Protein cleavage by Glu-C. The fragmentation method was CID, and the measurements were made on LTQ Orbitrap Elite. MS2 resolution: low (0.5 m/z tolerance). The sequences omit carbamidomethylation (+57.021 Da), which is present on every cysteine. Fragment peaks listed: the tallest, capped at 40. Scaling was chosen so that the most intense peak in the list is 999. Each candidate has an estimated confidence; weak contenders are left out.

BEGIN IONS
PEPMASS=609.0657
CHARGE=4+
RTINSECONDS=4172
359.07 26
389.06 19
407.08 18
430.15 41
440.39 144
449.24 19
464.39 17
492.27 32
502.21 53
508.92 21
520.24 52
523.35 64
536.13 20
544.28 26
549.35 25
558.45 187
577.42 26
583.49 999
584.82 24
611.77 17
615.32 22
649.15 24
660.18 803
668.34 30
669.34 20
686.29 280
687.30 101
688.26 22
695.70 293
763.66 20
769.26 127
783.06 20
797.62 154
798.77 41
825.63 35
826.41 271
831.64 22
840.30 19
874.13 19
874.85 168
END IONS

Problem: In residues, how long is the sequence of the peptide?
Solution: 25 amino acid residues.

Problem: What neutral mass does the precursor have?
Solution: That works out to 2432.234 Da: (m/z − 1.00728) × 4.

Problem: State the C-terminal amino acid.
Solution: Alanine, i.e. A.

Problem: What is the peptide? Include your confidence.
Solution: KKDDGAAPGGFAPSFRGGFGRPVAA
ID confidence: high, 99%
Could also be: none found

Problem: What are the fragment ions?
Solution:
583.49	y18+++
660.18	y13++
695.70	y14++
686.29	b7
826.41	y17++
558.45	b12++
874.85	y18++
797.62	y16++
440.39	y13+++ or b10-H2O++
769.26	y15++ or y24+++
687.30	b7 isotope
668.34	b7-H2O
544.28	b5
831.64	y9
615.32	b6

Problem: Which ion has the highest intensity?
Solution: Ion: y18+++. m/z: 583.49. Corresponds to the last 18 residues (PGGFAPSFRGGFGRPVAA), charge 3+.